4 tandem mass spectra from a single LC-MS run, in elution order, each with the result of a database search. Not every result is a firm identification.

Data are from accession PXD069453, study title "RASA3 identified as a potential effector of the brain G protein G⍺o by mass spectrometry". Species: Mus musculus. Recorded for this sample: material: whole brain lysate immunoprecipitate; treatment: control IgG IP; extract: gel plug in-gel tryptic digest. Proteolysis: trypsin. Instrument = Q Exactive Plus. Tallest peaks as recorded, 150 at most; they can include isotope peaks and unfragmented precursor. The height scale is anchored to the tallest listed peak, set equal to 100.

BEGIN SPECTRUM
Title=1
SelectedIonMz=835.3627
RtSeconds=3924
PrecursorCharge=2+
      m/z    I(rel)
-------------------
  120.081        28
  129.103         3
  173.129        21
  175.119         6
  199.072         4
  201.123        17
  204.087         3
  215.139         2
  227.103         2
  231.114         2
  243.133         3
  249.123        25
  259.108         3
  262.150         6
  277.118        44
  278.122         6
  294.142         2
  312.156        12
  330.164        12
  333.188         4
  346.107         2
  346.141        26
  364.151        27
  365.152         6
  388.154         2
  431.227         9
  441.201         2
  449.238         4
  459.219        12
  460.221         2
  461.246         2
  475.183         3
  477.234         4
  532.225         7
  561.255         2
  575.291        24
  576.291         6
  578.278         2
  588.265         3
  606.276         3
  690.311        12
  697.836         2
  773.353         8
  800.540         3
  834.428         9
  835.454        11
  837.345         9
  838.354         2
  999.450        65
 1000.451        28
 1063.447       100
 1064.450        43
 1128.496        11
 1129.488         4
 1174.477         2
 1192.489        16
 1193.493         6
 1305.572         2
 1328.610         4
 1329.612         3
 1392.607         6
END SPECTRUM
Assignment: not identified

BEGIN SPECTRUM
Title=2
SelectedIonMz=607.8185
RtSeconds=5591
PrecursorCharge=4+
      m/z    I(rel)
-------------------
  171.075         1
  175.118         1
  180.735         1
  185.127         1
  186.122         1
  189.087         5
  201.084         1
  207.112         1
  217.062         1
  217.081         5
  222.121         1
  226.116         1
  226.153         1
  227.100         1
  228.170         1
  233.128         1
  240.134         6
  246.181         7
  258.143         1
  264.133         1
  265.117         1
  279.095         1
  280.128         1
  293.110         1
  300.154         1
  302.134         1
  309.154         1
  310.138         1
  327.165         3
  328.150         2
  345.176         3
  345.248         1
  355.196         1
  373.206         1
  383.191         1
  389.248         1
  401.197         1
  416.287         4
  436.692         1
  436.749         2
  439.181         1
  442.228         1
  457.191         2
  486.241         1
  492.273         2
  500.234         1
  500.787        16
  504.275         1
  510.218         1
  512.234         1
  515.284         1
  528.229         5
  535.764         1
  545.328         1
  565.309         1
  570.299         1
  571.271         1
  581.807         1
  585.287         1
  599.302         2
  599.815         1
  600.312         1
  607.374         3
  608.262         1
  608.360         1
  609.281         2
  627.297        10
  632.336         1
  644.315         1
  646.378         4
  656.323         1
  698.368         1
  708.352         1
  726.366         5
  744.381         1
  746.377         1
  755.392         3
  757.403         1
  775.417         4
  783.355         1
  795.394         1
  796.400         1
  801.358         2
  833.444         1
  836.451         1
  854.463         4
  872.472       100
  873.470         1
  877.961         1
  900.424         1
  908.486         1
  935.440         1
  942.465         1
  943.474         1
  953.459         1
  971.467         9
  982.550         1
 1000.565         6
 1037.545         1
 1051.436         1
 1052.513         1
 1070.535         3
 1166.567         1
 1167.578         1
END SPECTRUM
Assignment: unidentified

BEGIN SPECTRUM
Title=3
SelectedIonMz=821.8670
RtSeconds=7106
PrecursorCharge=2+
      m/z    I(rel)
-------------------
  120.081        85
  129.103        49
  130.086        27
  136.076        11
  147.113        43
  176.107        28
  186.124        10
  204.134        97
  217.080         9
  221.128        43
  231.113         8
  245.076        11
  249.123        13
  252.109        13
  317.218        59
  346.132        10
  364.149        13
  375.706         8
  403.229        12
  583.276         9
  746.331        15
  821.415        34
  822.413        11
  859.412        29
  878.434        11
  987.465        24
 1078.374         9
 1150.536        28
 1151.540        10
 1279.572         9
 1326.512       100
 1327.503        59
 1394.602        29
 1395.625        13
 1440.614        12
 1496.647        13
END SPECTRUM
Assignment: FTDEYQLYEDIGK, carrying a sodium ion in place of a proton (+21.982 Da) at an undetermined site [strong]
Annotation:
| m/z | ion |
|---|---|
| 120.081 | imm(F) |
| 129.103 | y1-H2O+ |
| 130.086 | y1-NH3+ |
| 136.076 | imm(Y) |
| 147.113 | y1+ |
| 186.124 | y2-H2O+ |
| 204.134 | y2+ |
| 217.080 | int(TD) |
| 221.128 | a2+ |
| 231.113 | b2-H2O+ |
| 245.076 | int(DE) |
| 249.123 | b2+ |
| 317.218 | y3+ |
| 364.149 | b3+ |
| 583.276 | y5+ |
| 746.331 | y6+ |
| 859.412 | y7+ |
| 987.465 | y8+ |
| 1150.536 | y9+ |
| 1151.540 | y9+ isotope |
| 1279.572 | y10+ |
| 1326.512 | b10+ |
| 1394.602 | y11+ |

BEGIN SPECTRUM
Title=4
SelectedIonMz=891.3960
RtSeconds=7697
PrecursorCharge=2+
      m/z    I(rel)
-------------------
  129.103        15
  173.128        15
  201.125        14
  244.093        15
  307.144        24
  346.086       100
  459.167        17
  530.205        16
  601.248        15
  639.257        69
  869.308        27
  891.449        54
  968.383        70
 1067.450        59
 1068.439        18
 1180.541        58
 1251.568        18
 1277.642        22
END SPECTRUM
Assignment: NEIDELRTEMDEMR picked at isotope +1 [weak]
Annotation:
| m/z | ion |
|---|---|
| 244.093 | b2+ |
| 601.248 | b5+ |
| 1067.450 | y8+ |
| 1180.541 | y9+ |